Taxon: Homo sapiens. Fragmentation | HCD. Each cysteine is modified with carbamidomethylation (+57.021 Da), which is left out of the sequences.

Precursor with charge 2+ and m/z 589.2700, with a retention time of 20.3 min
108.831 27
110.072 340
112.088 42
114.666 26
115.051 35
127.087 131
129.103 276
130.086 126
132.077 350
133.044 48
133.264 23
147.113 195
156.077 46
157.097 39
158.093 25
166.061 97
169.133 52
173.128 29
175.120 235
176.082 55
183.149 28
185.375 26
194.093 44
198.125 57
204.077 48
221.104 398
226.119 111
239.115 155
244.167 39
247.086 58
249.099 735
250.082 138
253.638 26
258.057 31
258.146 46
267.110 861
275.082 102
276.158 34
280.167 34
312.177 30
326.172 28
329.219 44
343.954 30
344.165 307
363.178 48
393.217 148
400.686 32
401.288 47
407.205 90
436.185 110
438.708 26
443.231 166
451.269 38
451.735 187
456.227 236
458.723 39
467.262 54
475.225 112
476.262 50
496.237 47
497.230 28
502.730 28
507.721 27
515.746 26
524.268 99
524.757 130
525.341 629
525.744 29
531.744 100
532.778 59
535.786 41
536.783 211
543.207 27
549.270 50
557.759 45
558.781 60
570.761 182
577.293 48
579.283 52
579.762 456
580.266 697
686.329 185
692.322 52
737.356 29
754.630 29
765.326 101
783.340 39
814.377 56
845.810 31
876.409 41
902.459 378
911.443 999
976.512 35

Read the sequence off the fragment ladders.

Neutral mass 1176.525 Da (precursor m/z 589.2700, 2+).

The y ladder begins at 19.018 (water plus a proton) and is read from the C-terminus:
y1 147.113: +128.095 = K
y2 276.158: +129.045 = E
y3 436.185: +160.027 = C(+57.02)
y4 549.270: +113.085 = L/I
y5 686.329: +137.059 = H
y6 814.377: +128.048 = Q
y7 911.443: +97.066 = P
From the final y ion to the whole peptide (MH+): 266.09 = tentatively E + H, order unknown

Sequence with mass gaps: [gap 266.09]PQHLCEK. Any L could be I.

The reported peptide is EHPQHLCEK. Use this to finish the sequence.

266.09: EH, 266.102 by calculation
Peptide mass: 1176.535 Da (calculated).

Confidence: 90%
Identified fragments: imm(H) (110.072), y1-H2O (129.103), y1-NH3 (130.086), imm(C(cam)) (133.044), y1 (147.113), internal PQ-CO (198.125), internal PQ (226.119), a2 (239.115), b2-H2O (249.099), y2-H2O (258.146), b2 (267.110), y2 (276.158), b6-NH3^2+ (363.178), y3 (436.185), y7^2+ (456.227), internal PQHL (476.262), y8-H2O^2+ (515.746), y8^2+ (524.757), y4 (549.270), parent-H2O^2+ (580.266), y5 (686.329), y6 (814.377), y7 (911.443)